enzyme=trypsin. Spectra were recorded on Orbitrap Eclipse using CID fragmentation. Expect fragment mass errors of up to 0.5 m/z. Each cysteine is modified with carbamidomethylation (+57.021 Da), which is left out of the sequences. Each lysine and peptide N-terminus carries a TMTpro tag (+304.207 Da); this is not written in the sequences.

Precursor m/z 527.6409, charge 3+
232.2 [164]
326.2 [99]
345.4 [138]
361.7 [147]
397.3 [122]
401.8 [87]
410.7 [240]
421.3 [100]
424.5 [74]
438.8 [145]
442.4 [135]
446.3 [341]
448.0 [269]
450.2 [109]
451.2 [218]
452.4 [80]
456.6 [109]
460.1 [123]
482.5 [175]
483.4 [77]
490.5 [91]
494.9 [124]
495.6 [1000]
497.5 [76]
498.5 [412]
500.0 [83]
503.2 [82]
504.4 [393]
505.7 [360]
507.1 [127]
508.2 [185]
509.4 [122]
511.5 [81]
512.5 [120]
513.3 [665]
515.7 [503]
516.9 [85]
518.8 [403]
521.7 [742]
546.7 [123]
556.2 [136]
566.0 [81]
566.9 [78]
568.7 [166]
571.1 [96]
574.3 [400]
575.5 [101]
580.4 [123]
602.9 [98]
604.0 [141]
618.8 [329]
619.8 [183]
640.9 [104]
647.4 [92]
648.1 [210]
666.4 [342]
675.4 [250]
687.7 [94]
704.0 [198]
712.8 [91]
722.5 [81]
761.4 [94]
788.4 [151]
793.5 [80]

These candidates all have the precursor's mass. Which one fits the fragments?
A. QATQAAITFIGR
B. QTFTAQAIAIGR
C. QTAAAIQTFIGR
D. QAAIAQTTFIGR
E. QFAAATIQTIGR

E, peptide QFAAATIQTIGR.

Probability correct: 99%
Matched peaks: y2+ 232.2, y3+ 345.4, y4+ 446.3, y5+ 574.3, y7+ 788.4, b2+ 580.4, b4+ 722.5, b5+ 793.5, b6++ 448.0, b7++ 504.4, b9++ 618.8, b10++ 675.4, b11++ 704.0, b7-H2O++ 495.6, b10-H2O++ 666.4, precursor-H2O+++ 521.7